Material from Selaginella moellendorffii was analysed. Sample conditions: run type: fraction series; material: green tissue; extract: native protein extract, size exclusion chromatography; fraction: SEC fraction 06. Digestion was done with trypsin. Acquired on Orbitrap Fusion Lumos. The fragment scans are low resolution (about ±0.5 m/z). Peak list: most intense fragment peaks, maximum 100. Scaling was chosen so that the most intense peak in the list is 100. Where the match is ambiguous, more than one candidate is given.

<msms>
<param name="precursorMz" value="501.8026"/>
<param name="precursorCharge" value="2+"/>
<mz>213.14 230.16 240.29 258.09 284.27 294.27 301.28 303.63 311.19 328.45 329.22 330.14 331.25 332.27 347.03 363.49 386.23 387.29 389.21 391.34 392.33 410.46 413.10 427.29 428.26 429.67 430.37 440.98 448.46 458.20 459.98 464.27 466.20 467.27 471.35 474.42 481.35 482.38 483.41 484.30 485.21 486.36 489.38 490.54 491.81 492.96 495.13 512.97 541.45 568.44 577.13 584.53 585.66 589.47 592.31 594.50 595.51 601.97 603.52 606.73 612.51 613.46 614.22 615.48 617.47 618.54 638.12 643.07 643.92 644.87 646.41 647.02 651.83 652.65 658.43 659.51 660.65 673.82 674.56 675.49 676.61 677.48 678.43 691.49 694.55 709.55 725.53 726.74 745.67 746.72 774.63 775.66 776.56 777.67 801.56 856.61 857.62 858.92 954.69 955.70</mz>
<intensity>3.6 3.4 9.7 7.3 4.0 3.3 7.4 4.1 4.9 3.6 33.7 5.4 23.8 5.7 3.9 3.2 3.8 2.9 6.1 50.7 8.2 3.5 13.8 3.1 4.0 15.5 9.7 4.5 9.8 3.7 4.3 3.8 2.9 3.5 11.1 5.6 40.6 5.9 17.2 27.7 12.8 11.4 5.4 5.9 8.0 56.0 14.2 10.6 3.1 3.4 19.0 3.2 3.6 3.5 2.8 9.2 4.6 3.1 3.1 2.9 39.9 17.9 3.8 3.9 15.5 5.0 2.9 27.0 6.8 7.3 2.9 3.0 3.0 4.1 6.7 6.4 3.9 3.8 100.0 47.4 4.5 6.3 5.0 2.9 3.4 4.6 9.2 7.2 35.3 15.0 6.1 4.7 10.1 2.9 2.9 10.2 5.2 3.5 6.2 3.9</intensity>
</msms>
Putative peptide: GSLAGLLPFK (0.99)
Precursor mass error: -0.3 ppm
Explained intensity: 53%
Backbone bonds with an ion: 6 of 9
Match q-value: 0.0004
Precursor neutral mass: 1001.591 Da
Residues whose order the peaks leave open: G1-L3
Assignments: {"a3+": 230.16, "b3-H2O+": 240.29, "y2+": 294.27, "a4+": 301.28, "b4-H2O+": 311.19, "b4+": 329.22, "b5+": 386.23, "y3+": 391.34, "y3+ iso1": 392.33, "a6+": 471.35, "b6-H2O+": 481.35, "b6-H2O+ iso1": 482.38, "parent-H2O++": 492.96, "b7-H2O+": 594.50, "b7-H2O+ iso1": 595.51, "b7+": 612.51, "b7+ iso1": 613.46, "y5+": 617.47, "y5+ iso1": 618.54, "y6+": 674.56, "y6+ iso1": 675.49, "b8-H2O+": 691.49, "b8+": 709.55, "y7+": 745.67, "y7+ iso1": 746.72, "b9+": 856.61, "b9+ iso1": 857.62}